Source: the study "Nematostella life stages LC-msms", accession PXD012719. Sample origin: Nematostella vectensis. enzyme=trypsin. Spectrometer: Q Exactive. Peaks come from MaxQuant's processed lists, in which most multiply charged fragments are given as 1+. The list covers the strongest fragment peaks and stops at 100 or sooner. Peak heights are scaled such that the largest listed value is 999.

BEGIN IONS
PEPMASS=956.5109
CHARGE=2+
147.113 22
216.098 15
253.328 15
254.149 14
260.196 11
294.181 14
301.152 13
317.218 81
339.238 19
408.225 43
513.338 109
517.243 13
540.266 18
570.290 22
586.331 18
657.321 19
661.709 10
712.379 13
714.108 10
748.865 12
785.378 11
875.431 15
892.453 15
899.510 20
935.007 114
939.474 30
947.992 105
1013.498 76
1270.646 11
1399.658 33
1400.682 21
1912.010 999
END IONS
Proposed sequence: (+43.01)-ATITRPNTDKEEPVGLK
How sure: 0.85
Modified residues: carbamylation on the N-terminus
Chemical formula: C81H138N24O29
Precursor mass error: +0.6 ppm
Intensity explained: 79%
Backbone bonds with an ion: 9 of 16
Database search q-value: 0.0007
Source protein: Calponin-homology (CH) domain-containing protein (NEMVEDRAFT_v1g239614, A7RNL3)
Location: 2363-2379
Taxon: Nematostella vectensis
Neutral mass: 1911.007 Da
Identified fragments: 1912.010 [p] | 513.338 [y5] | 947.992 [p-NH3²⁺] | 317.218 [y3] | 1013.498 [b9] | 1399.658 [b12] | 147.113 [y1] | 899.510 [y8] | 586.331 [b5] | 216.098 [b2] | 254.149 [internal PVG] | 748.865 [b13²⁺] | 260.196 [y2] | 1270.646 [b11]